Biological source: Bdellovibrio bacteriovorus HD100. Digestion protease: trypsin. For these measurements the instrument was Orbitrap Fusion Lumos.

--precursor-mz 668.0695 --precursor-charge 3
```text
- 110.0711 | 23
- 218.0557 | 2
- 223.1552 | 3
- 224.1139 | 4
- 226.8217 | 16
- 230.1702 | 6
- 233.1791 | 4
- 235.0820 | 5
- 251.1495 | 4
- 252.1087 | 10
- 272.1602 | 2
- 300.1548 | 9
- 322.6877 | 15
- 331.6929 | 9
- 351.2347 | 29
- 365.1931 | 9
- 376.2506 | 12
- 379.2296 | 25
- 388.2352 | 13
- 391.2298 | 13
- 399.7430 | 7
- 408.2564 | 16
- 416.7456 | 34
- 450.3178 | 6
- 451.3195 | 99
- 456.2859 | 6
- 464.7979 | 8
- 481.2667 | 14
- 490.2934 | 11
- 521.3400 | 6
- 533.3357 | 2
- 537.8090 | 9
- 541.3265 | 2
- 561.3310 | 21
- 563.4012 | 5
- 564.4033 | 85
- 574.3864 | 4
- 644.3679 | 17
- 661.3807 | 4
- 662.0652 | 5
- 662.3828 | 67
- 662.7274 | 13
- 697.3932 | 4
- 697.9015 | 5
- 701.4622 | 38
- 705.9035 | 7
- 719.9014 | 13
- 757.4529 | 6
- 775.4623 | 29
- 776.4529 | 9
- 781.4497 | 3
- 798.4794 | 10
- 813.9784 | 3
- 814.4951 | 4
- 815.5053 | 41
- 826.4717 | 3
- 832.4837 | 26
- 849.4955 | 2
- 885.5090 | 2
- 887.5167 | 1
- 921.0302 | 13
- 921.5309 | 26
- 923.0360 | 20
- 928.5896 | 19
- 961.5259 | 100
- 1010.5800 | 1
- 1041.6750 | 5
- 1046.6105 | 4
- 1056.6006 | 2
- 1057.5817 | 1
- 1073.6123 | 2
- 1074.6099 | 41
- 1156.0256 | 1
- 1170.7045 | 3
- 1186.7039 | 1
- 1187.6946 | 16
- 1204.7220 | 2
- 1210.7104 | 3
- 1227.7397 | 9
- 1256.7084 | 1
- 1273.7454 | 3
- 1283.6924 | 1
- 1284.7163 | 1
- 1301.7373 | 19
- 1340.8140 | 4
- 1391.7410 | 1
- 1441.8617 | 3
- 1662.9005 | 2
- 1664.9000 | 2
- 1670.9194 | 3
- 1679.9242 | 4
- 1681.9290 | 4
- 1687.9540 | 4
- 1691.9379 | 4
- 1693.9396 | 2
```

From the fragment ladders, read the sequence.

Neutral mass 2001.187 Da (precursor m/z 668.0695, 3+).

In the y series, reading runs from the C-terminus and begins at water plus a proton (19.018):
y1 451.3195: +432.3017 = K(+304.21)
y2 564.4033: +113.0838 = L/I
y3 701.4622: +137.0589 = H
y4 815.5053: +114.0431 = N
y5 928.5896: +113.0843 = L/I
y6 1041.6750: +113.0854 = L/I
y7 1170.7045: +129.0295 = E
y8 1227.7397: +57.0352 = G
y9 1340.8140: +113.0743 = L/I
y10 1441.8617: +101.0477 = T
Gap between the last y ion and the whole peptide (MH+): 560.33 = maybe Q + Q, after taking off the terminal +304.21

b series (read from the N-terminus; start 1.007, a proton):
b1 376.2506: +375.2433 = A with the terminal +304.21
b2 490.2934: +114.0428 = N
b3 561.3310: +71.0376 = A
b4 662.3828: +101.0518 = T
b5 775.4623: +113.0795 = L/I
b6 832.4837: +57.0214 = G
b7 961.5259: +129.0422 = E
b8 1074.6099: +113.0840 = L/I
b9 1187.6946: +113.0847 = L/I
b10 1301.7373: +114.0427 = N
Subtracting water and the last b ion from MH+: 682.45 = a gap, not read here

matched_peptide = (+304.21)-ANATLGEIINHLK(+304.21); calculated_mass = 2001.187 Da. The mass differences alone cannot distinguish L from I.

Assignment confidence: 0.99
Fragment ions:
y1	451.3195
y2	564.4033
y3	701.4622
y3 2+	351.2347
y4	815.5053
y4 2+	408.2564
y5	928.5896
y5 2+	464.7979
y6	1041.6750
y6 2+	521.3400
y7	1170.7045
y8	1227.7397
y9	1340.8140
y10	1441.8617
y12 2+	813.9784
b1	376.2506
b2	490.2934
b3	561.3310
b4	662.3828
b5	775.4623
b6	832.4837
b7	961.5259
b8	1074.6099
b9	1187.6946
b10	1301.7373
b11 2+	719.9014
y4-NH3	798.4794
y4-NH3 2+	399.7430
y5-NH3 2+	456.2859
y8-NH3	1210.7104
b4-H2O	644.3679
b5-H2O	757.4529
b8-H2O	1056.6006
b8-NH3	1057.5817
b10-NH3	1284.7163
a3	533.3357
a8	1046.6105
a10	1273.7454
precursor-H2O 3+	662.0652
int(HL-CO)	223.1552
int(NH-CO)	224.1139
int(HL)	251.1495
int(NH)	252.1087
int(TLG)	272.1602
int(LGE)	300.1548
int(INH)	365.1931
immonium H	110.0711